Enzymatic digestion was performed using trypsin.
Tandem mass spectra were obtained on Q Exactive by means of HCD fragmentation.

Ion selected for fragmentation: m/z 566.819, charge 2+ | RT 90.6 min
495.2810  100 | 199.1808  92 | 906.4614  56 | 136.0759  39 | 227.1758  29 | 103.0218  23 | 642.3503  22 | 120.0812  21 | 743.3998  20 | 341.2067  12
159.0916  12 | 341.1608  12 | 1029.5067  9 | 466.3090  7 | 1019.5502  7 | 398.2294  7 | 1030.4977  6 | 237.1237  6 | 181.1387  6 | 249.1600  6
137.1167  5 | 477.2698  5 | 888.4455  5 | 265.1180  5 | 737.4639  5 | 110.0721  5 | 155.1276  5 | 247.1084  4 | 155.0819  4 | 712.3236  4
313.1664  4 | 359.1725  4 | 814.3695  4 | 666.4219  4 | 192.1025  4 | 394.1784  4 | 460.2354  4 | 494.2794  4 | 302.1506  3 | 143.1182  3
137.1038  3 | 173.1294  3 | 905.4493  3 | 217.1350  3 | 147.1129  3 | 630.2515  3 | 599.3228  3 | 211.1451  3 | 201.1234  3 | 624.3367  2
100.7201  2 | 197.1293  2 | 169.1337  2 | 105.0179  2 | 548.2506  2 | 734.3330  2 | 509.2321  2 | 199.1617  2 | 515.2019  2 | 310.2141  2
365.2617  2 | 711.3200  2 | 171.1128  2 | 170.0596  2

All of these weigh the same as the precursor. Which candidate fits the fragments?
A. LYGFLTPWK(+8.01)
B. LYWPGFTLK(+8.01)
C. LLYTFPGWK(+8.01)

Answer: C

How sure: almost certain
Ion assignments: y4 = 495.2810 | a2 = 199.1808 | y7 = 906.4614 | immonium Y = 136.0759 | b2 = 227.1758 | y5 = 642.3503 | immonium F = 120.0812 | y6 = 743.3998 | y2 = 341.2067 | immonium W = 159.0916 | int. PGW = 341.1608 | y8 = 1019.5502 | y3 = 398.2294 | int. YT-CO = 237.1237 | y1-H2O = 137.1167 | y4-H2O = 477.2698 | y7-H2O = 888.4455 | int. YT = 265.1180 | y1 = 155.1276 | int. YT-H2O = 247.1084 | int. PG = 155.0819 | y5-NH3++ = 313.1664 | int. FPG = 302.1506